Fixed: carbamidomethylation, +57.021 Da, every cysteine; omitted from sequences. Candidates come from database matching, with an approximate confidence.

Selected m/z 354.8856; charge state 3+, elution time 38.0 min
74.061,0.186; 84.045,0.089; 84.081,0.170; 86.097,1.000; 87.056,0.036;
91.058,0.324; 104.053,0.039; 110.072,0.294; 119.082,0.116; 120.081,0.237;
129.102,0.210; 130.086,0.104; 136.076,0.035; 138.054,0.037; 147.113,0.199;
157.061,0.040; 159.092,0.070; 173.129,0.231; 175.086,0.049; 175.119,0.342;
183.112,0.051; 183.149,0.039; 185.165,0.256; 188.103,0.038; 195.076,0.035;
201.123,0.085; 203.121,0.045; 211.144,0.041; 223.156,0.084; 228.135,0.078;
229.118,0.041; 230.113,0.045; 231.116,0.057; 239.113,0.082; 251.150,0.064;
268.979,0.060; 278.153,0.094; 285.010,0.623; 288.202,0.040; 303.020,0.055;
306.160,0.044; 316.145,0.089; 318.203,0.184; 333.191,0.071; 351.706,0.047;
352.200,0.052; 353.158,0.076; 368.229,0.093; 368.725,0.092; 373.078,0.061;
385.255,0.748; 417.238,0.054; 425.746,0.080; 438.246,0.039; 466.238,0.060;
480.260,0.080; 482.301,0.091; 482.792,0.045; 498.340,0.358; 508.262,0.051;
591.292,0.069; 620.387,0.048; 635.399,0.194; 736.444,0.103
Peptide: VLNTHIPLR
Confidence: 99%
Formula: C48H83N15O12
Theoretical neutral mass: 1061.6346 Da
Error: +0.4 ppm
Explained intensity: 54%
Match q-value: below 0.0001
Measured neutral mass: 1061.635 Da
Marked peaks: 175.12 y(1), 288.20 y(2), 385.26 y(3), 498.34 y(4), 635.40 y(5), 318.20 y(5)^2+, 736.44 y(6), 368.73 y(6)^2+, 425.75 y(7)^2+, 368.23 y(3)-NH3, 417.24 y(7)-NH3^2+, 185.17 a(2), 183.15 internal-IP-CO, 211.14 internal-IP, 223.16 internal-HI-CO, 228.14 internal-LN, 239.11 internal-TH, 251.15 internal-HI, 352.20 internal-THI, 353.16 internal-NTH, 466.24 internal-LNTH, 74.06 immonium T, 86.10 immonium L/I, 87.06 immonium N, 110.07 immonium H

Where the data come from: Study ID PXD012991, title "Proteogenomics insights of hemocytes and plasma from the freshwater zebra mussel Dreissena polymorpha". Sampled organism(s): Dreissena polymorpha. The proteins were cleaved with trypsin. The instrument in this experiment was Q Exactive.